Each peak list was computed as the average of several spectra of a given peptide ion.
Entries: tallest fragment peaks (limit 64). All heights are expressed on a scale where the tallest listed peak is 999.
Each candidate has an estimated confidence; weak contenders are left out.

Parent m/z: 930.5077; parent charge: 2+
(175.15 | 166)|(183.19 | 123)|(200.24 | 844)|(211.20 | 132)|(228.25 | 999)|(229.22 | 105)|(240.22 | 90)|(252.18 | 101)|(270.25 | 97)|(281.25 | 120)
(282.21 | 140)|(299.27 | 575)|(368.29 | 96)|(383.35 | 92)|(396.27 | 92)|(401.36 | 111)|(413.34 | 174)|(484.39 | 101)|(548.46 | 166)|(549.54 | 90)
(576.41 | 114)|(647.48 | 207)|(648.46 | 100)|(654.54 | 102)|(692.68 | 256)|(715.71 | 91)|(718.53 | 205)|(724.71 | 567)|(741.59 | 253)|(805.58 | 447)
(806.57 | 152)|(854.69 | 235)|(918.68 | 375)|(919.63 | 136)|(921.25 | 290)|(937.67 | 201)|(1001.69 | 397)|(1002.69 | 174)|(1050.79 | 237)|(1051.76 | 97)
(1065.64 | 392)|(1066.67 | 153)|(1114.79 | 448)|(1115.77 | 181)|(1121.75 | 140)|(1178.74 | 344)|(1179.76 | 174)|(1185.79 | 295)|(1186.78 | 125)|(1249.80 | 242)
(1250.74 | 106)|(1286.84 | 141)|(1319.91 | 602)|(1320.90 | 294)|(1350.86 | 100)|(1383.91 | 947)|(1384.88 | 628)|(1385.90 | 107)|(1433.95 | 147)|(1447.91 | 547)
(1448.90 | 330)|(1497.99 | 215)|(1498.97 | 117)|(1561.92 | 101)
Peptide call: NLANPTALM(ox)LSAVM(ox)LLR
Chance of being right: 0.99
Modifications: oxidation on M9 and oxidation on M14
Formula: C80H142N22O24S2
Matched intensity: 53%
Bonds covered: 14 of 16
Order not shown by the fragments: N1-L2
Peak labels:
mz,ion
228.25,b2
200.24,a2
299.27,b3
724.71,y13^2
1447.91,y13
805.58,y7
1065.64,y9
918.68,y8
1178.74,y10
1448.90,y13+i
1249.80,y11
647.48,y5
718.53,y6
413.34,b4
1179.76,y10+i
548.46,y4
175.15,y1
1066.67,y9+i
806.57,y7+i
282.21,b3-NH3
919.63,y8+i
211.20,b2-NH3
281.25,b3-H2O
401.36,y3
1250.74,y11+i
654.54,a7
1561.92,y14
1350.86,y12
648.46,y5+i
270.25,y2-H2O
383.35,y3-H2O
396.27,b4-NH3

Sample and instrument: Source organism: Zea mays. Acquired with HCD fragmentation. Low-resolution MS/MS; allow 0.5 m/z on fragment masses.